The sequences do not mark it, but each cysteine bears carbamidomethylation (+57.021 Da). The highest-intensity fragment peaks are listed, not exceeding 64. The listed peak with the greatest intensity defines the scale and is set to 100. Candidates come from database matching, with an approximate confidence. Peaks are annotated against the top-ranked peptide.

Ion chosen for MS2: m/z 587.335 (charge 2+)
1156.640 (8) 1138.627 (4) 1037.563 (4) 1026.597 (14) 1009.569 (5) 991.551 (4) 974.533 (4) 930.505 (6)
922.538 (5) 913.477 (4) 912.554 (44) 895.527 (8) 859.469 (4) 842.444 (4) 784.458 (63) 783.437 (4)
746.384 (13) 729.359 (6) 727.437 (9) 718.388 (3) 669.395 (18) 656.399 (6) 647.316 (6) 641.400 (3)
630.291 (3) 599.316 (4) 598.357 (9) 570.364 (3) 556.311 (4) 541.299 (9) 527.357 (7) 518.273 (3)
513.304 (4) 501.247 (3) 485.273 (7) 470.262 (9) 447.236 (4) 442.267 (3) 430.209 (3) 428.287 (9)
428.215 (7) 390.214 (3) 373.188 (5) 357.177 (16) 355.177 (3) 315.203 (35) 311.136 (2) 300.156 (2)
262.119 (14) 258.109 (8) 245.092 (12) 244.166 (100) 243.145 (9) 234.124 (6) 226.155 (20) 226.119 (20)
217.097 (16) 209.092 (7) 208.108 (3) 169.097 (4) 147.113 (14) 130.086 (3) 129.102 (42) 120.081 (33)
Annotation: 120.081 = Imm-F; 129.102 = y1-H2O; 130.086 = y1-NH3; 147.113 = y1; 169.097 = int. AP; 226.155 = y2-H2O; 234.124 = a2; 243.145 = int. NK; 244.166 = y2; 245.092 = b2-NH3; 258.109 = int. GAE; 262.119 = b2; 300.156 = int. AEV; 315.203 = y3; 357.177 = int. GAEV; 373.188 = b3-NH3; 390.214 = b3; 428.287 = y4; 430.209 = b4-NH3; 447.236 = b4; 501.247 = b5-NH3; 518.273 = b5; 527.357 = y5; 630.291 = b6-NH3; 647.316 = b6; 656.399 = y6; 718.388 = a7; 727.437 = y7; 729.359 = b7-NH3; 746.384 = b7; 784.458 = y8; 842.444 = b8-NH3; 859.469 = b8; 895.527 = y9-NH3; 912.554 = y9; 913.477 = b9-NH3; 930.505 = b9; 1009.569 = y10-NH3; 1026.597 = y10
Matches:
1) FNKGAEVIAPK, probability 0.99
Formula: C54H88N14O15
Share of listed intensity explained: 77%
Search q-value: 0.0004
Specificity: one end was not made by the enzyme
Order not shown by the fragments: none

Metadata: In terms of species, the sample is from Caenorhabditis elegans. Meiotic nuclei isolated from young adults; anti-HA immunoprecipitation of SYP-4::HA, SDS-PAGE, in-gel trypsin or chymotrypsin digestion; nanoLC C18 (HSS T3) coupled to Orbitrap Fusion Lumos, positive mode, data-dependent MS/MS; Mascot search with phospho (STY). Sample conditions: strain: syp-4::ha(ie29); gfp::cosa-1(meIs8); genotype: HA-tagged SYP-4, GFP-tagged COSA-1; material: meiotic nuclei from germline; time: young adult (48 hours after L1); medium: peptone-enriched nematode growth medium with E. coli OP50; treatment: bait: anti-HA antibody (SYP-4::HA); extract: anti-HA immunoprecipitation, in-gel digestion. Protein digestion was performed with chymotrypsin.